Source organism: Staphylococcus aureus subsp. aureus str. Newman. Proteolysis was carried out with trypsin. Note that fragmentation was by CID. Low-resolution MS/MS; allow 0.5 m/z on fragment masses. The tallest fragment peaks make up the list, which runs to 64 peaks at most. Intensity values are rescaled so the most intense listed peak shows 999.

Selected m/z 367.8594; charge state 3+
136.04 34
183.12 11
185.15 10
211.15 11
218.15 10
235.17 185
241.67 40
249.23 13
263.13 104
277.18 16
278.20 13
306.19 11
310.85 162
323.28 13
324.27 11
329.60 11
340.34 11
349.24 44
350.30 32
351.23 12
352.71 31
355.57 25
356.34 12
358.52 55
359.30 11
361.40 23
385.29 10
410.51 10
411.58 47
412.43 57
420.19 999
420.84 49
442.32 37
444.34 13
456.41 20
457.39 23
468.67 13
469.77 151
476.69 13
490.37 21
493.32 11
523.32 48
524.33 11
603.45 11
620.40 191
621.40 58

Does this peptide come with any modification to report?
Reportable modification: yes; a heavy SILAC label on R7 and a heavy SILAC label on R8.

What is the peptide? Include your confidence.
YVVEEMR[Label:13C(6)15N(4)]R[Label:13C(6)15N(4)]
Reliability: firm, 99%

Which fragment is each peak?
420.19 is y_6++, 469.77 is y_7++, 263.13 is b_2+, 620.40 is b_5+, 310.85 is b_5++, 235.17 is a_2+, 621.40 is b_5+ isotope

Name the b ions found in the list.
b2 and b5.

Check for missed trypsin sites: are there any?
No site was missed.

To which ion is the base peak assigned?
The annotation at m/z 420.19 is y_6++, which stands for the last 6 residues (VEEMRR), charge 2+.